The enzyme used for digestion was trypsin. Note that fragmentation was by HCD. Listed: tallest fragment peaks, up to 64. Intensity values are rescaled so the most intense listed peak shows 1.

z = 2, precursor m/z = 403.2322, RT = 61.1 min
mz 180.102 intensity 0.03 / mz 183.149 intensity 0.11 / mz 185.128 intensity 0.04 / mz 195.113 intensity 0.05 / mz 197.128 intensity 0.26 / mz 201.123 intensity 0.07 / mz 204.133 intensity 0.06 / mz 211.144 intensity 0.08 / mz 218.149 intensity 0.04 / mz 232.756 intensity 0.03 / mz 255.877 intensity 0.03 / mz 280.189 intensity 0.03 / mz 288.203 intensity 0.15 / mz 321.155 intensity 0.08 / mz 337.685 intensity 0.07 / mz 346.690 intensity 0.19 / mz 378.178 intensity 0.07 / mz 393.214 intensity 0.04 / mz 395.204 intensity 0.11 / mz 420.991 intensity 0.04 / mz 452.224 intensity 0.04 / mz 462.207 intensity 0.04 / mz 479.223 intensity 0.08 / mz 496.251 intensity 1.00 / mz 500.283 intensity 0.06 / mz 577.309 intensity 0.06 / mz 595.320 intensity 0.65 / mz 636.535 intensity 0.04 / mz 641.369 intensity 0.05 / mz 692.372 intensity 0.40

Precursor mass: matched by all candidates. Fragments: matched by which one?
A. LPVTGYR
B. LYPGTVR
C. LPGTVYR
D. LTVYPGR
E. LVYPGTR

A fits best.

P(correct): 99%
Labelled peaks: y3 (395.204); y4 (496.251); y5 (595.320); y6 (692.372); y6(2+) (346.690); b2 (211.144); y2-NH3 (321.155); y3-NH3 (378.178); y4-NH3 (479.223); y5-H2O (577.309); y6-H2O(2+) (337.685); a2 (183.149); int. PV (197.128); int. VT (201.123)